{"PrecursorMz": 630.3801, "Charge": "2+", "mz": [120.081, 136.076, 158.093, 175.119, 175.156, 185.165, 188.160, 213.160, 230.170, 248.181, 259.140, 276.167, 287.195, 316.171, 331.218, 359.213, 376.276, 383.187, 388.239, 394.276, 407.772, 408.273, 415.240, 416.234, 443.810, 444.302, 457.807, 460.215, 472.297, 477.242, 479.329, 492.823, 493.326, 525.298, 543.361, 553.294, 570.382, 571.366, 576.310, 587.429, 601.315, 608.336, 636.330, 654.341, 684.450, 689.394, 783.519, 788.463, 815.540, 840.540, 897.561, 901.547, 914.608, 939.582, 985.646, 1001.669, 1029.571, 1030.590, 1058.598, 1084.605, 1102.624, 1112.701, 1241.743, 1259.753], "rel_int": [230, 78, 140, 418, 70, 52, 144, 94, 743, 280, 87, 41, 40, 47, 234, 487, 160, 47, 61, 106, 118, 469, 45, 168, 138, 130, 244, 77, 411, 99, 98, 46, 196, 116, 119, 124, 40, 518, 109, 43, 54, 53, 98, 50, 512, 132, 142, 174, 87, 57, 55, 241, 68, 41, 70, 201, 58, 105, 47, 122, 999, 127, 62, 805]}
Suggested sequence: (tmt)-EIVLVGGSTR
Reliability: very strong, 99%
Error: +0.7 ppm
Explained intensity: 50%
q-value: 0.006
Precursor neutral mass: 1258.746 Da
Peptide ends: one end was not made by the enzyme
Order not shown by the fragments: none
Marked peaks: parent (1259.753), tag ion (230.170), b3 (571.366), b4 (684.450), b1 (359.213), y1 (175.119), b2 (472.297), y9 (901.547), a1 (331.218), y8 (788.463), b5 (783.519), y1-NH3 (158.093), y7 (689.394), a2 (444.302), y6 (576.310), y5 (477.242), y2-NH3 (259.140), y5-NH3 (460.215), b6 (840.540), b7 (897.561), y2 (276.167)

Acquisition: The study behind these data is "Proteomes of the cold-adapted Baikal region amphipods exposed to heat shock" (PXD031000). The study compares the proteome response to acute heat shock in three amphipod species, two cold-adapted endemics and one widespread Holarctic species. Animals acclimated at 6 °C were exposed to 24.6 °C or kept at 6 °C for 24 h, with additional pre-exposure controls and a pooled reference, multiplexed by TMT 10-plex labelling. Recorded for this sample: organism: Eulimnogammarus verrucosus; material: whole body; mixed conditions: heat shock (24.6 °C, 24 h), control 6 °C before and after exposition, pooled reference. Digestion: trypsin. Note that the instrument was Q Exactive. Note that fragments of known charge are reported as if singly charged.